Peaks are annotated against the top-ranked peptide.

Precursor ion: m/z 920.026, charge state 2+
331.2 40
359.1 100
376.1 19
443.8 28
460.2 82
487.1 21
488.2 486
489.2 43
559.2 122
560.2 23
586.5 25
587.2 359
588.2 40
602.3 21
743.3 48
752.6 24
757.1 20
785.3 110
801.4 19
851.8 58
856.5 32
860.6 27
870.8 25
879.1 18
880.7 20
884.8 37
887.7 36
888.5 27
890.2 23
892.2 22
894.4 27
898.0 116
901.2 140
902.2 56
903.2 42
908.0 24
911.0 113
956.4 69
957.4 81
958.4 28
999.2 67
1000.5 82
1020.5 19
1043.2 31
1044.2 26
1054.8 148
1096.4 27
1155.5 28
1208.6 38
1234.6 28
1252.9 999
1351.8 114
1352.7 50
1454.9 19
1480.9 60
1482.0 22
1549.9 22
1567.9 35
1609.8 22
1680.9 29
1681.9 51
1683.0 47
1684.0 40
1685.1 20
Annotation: 743.3 y7; 856.5 y8 +L; 957.4 y9 +T; 1054.8 y10 +P; 1155.5 y11 +T; 1252.9 y12 +P; 1351.8 y13 +V; 1480.9 y14 +E; 359.1 b1 +[TMT6plex]-E; 488.2 b2 +E; 587.2 b3 +V; 785.3 b5 +PT; 1096.4 b8 +PTL; 1454.9 b12; 1567.9 b13 +I; 1234.6 y12-H2O; 1549.9 b13-H2O; 331.2 a1; 460.2 a2; 559.2 a3; 911.0 parent-H2O++; 489.2 b2 13C; 588.2 b3 13C; 958.4 y9 13C; 1352.7 y13 13C; 1482.0 y14 13C
Rank 1: [TMT6plex]-EEVPTPTLGSITIPR [confident]
Modifications: a TMT 6/10/11-plex tag on the N-terminus | Formula: C79[13C]4H140N19[15N]O26 | Theoretical neutral mass: 1838.0352 Da | Intensity explained: 69% | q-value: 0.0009 | Neutral mass: 1838.037 Da | Order not shown by the fragments: G9-T12, P14-R15

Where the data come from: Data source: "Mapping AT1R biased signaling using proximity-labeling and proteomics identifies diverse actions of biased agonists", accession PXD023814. Material from Homo sapiens was analysed. Sample conditions: material: cells (streptavidin-enriched proximity-labeled proteins); genotype: doxycycline-inducible AT1R-APEX overexpression; extract: biotin-streptavidin enrichment; method: TMT multiplexed labeling, Orbitrap. Proteins were proteolysed with trypsin. Fragmentation used: CID. The fragment scans are low resolution (about ±0.5 m/z).